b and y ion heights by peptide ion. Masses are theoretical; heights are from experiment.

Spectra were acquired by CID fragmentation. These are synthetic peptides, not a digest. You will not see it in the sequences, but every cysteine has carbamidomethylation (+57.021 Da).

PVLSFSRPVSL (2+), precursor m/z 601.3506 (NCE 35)
[
197.128 = 250 "b2"
219.134 = 40 "y2"
310.213 = 170 "b3"
394.227 = 20 "b7++"
397.245 = 120 "b4"
415.255 = 190 "y4"
442.753 = 30 "b8++"
492.287 = 200 "b9++"
503.290 = 40 "y9++"
535.803 = 350 "b10++"
544.313 = 120 "b5"
571.356 = 140 "y5"
631.345 = 50 "b6"
658.388 = 450 "y6"
787.446 = 400 "b7"
805.457 = 390 "y7"
892.489 = 729 "y8"
983.567 = 120 "b9"
1005.573 = 999 "y9"
1070.599 = 10 "b10"
1104.641 = 50 "y10"
]

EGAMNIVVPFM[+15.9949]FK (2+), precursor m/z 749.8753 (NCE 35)
[
294.181 = 10 "y2"
441.217 = 20 "y3"
503.192 = 20 "b5"
588.285 = 20 "y4"
616.276 = 120 "b6"
621.325 = 30 "y10++"
685.338 = 999 "y5"
715.344 = 110 "b7"
784.406 = 370 "y6"
814.413 = 330 "b8"
883.475 = 539 "y7"
996.559 = 100 "y8"
1110.602 = 90 "y9"
1205.569 = 10 "b11"
]

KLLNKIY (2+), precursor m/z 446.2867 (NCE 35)
[
182.081 = 599 "y1"
242.186 = 100 "b2"
295.165 = 300 "y2"
355.750 = 999 "b6++"
382.239 = 25 "y6++"
423.260 = 400 "y3"
469.313 = 250 "b4"
537.303 = 125 "y4"
597.408 = 649 "b5"
650.387 = 599 "y5"
710.492 = 774 "b6"
763.471 = 749 "y6"
]

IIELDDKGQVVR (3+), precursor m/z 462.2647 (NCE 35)
[
227.175 = 120 "b2"
356.218 = 30 "b3"
401.233 = 70 "y7++"
515.288 = 130 "y9++"
558.336 = 10 "y5"
579.809 = 999 "y10++"
584.329 = 10 "b5"
636.351 = 90 "y11++"
]

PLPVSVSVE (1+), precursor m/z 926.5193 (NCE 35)
[
308.197 = 30 "b3"
407.265 = 290 "b4"
433.229 = 30 "y4"
494.297 = 140 "b5"
520.261 = 60 "y5"
593.366 = 310 "b6"
680.398 = 290 "b7"
716.383 = 999 "y7"
779.466 = 440 "b8"
829.467 = 30 "y8"
]

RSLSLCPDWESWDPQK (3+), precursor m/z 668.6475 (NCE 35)
[
244.140 = 24 "b2"
275.171 = 36 "y2"
279.174 = 36 "b5++"
337.169 = 60 "y5++"
357.224 = 36 "b3"
359.189 = 193 "b6++"
372.224 = 445 "y3"
380.685 = 36 "y6++"
407.716 = 12 "b7++"
444.257 = 60 "b4"
445.206 = 48 "y7++"
465.229 = 36 "b8++"
487.251 = 518 "y4"
538.246 = 217 "y8++"
557.341 = 289 "b5"
558.269 = 734 "b9++"
595.759 = 72 "y9++"
622.790 = 987 "b10++"
644.286 = 999 "y10++"
673.330 = 24 "y5"
717.371 = 819 "b6"
724.301 = 217 "y11++"
759.346 = 493 "b12++"
760.362 = 879 "y6"
814.424 = 72 "b7"
816.859 = 842 "b13++"
824.359 = 36 "y13++"
865.386 = 48 "b14++"
880.901 = 72 "y14++"
889.405 = 481 "y7"
924.417 = 84 "y15++"
929.451 = 819 "b8"
1075.484 = 60 "y8"
1115.530 = 60 "b9"
1190.511 = 60 "y9"
1244.573 = 24 "b10"
1287.564 = 132 "y10"
]

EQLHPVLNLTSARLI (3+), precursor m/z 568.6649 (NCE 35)
[
245.186 = 37 "y2"
280.182 = 37 "y5++"
330.706 = 86 "y6++"
352.690 = 25 "b6++"
387.248 = 49 "y7++"
401.287 = 123 "y3"
409.232 = 25 "b7++"
444.269 = 37 "y8++"
466.253 = 160 "b8++"
472.324 = 370 "y4"
500.811 = 49 "y9++"
508.251 = 136 "b4"
522.795 = 679 "b9++"
559.356 = 999 "y5"
598.872 = 197 "y11++"
616.835 = 49 "b11++"
652.354 = 25 "b12++"
660.404 = 666 "y6"
667.401 = 25 "y12++"
704.373 = 37 "b6"
723.943 = 37 "y13++"
730.404 = 62 "b13++"
773.488 = 62 "y7"
786.946 = 345 "b14++"
787.972 = 247 "y14++"
817.457 = 49 "b7"
887.531 = 12 "y8"
931.500 = 111 "b8"
1044.584 = 49 "b9"
]

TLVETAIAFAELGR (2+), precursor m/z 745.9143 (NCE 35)
[
215.139 = 20 "b2"
232.140 = 80 "y2"
314.207 = 40 "b3"
345.224 = 150 "y3"
443.250 = 50 "b4"
474.267 = 500 "y4"
544.298 = 50 "b5"
545.304 = 460 "y5"
589.314 = 20 "y11++"
615.335 = 270 "b6"
638.848 = 110 "y12++"
692.373 = 969 "y6"
695.390 = 10 "y13++"
728.419 = 300 "b7"
763.410 = 999 "y7"
799.456 = 320 "b8"
876.494 = 679 "y8"
946.524 = 240 "b9"
947.531 = 360 "y9"
1017.562 = 300 "b10"
1048.579 = 210 "y10"
1146.604 = 130 "b11"
1177.621 = 190 "y11"
1259.688 = 160 "b12"
1276.690 = 130 "y12"
1316.710 = 60 "b13"
]

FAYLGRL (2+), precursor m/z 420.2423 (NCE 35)
[
219.113 = 470 "b2"
311.190 = 130 "y5++"
345.224 = 430 "y3"
346.708 = 60 "y6++"
354.695 = 60 "b6++"
382.176 = 250 "b3"
458.309 = 290 "y4"
495.260 = 180 "b4"
621.372 = 999 "y5"
692.409 = 60 "y6"
708.383 = 20 "b6"
]

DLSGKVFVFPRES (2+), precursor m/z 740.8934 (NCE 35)
[
229.118 = 30 "b2"
316.150 = 30 "b3"
367.695 = 20 "y6++"
373.172 = 40 "b4"
374.205 = 10 "b7++"
391.194 = 30 "y3"
488.246 = 410 "y4"
490.764 = 30 "y8++"
497.274 = 10 "b9++"
501.267 = 120 "b5"
554.811 = 70 "y9++"
583.322 = 180 "y10++"
600.335 = 380 "b6"
623.851 = 130 "b11++"
626.838 = 270 "y11++"
635.315 = 709 "y5"
683.380 = 539 "y12++"
688.372 = 190 "b12++"
734.383 = 170 "y6"
747.404 = 120 "b7"
846.472 = 400 "b8"
881.452 = 999 "y7"
980.520 = 799 "y8"
993.540 = 210 "b9"
1090.593 = 20 "b10"
1108.615 = 50 "y9"
1165.636 = 50 "y10"
1252.668 = 50 "y11"
]

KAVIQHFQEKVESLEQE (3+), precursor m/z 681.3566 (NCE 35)
[
276.119 = 60 "y2"
299.208 = 10 "b3"
339.208 = 20 "b6++"
405.162 = 30 "y3"
412.292 = 30 "b4"
476.772 = 30 "b8++"
481.245 = 10 "y8++"
518.246 = 30 "y4"
540.350 = 40 "b5"
541.293 = 40 "b9++"
545.767 = 20 "y9++"
605.278 = 150 "y5"
609.796 = 20 "y10++"
654.875 = 110 "b11++"
719.396 = 130 "b12++"
734.320 = 30 "y6"
751.860 = 30 "y12++"
762.912 = 90 "b13++"
815.889 = 50 "y13++"
819.454 = 460 "b14++"
824.478 = 60 "b7"
833.389 = 20 "y7"
872.431 = 40 "y14++"
883.975 = 999 "b15++"
921.965 = 100 "y15++"
948.005 = 649 "b16++"
952.536 = 20 "b8"
957.484 = 310 "y16++"
961.484 = 20 "y8"
1081.579 = 20 "b9"
1090.526 = 20 "y9"
1218.585 = 20 "y10"
]

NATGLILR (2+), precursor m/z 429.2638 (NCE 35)
[
175.119 = 30 "y1"
186.087 = 360 "b2"
287.135 = 110 "b3"
288.203 = 100 "y2"
336.724 = 40 "y6++"
344.156 = 20 "b4"
372.242 = 40 "y7++"
401.287 = 190 "y3"
457.241 = 70 "b5"
514.371 = 80 "y4"
570.325 = 60 "b6"
571.393 = 689 "y5"
672.440 = 999 "y6"
683.409 = 20 "b7"
743.477 = 20 "y7"
]

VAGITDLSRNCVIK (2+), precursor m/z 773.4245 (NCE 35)
[
228.134 = 70 "b3"
260.197 = 220 "y2"
341.218 = 110 "b4"
359.265 = 60 "y3"
442.266 = 40 "b5"
457.259 = 30 "b9++"
495.282 = 120 "y8++"
514.280 = 70 "b10++"
519.296 = 110 "y4"
552.795 = 60 "y9++"
557.293 = 180 "b6"
594.296 = 500 "b11++"
603.319 = 310 "y10++"
633.339 = 150 "y5"
643.830 = 190 "b12++"
659.861 = 180 "y11++"
670.377 = 90 "b7"
688.372 = 849 "y12++"
700.372 = 50 "b13++"
723.890 = 450 "y13++"
757.409 = 80 "b8"
789.440 = 140 "y6"
876.472 = 430 "y7"
913.510 = 230 "b9"
989.556 = 829 "y8"
1027.553 = 230 "b10"
1104.583 = 320 "y9"
1187.584 = 320 "b11"
1205.631 = 669 "y10"
1286.652 = 999 "b12"
1318.715 = 10 "y11"
1375.736 = 80 "y12"
1399.736 = 819 "b13"
]

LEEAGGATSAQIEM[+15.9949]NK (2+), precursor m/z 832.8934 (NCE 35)
[
243.134 = 50 "b2"
261.156 = 40 "y2"
372.177 = 100 "b3"
408.191 = 220 "y3"
443.214 = 120 "b4"
468.726 = 10 "y8++"
500.235 = 70 "b5"
519.250 = 160 "y9++"
537.234 = 549 "y4"
557.257 = 50 "b6"
583.280 = 50 "y11++"
611.790 = 30 "y12++"
628.294 = 280 "b7"
647.309 = 170 "y13++"
650.318 = 480 "y5"
711.830 = 490 "y14++"
729.341 = 200 "b8"
776.351 = 130 "y15++"
778.376 = 559 "y6"
816.373 = 160 "b9"
849.413 = 569 "y7"
887.411 = 180 "b10"
936.445 = 759 "y8"
1015.469 = 230 "b11"
1037.493 = 999 "y9"
1108.530 = 310 "y10"
1128.553 = 320 "b12"
1165.552 = 400 "y11"
1222.573 = 689 "y12"
1257.596 = 180 "b13"
1293.610 = 310 "y13"
1404.631 = 80 "b14"
1422.653 = 70 "y14"
1518.674 = 50 "b15"
]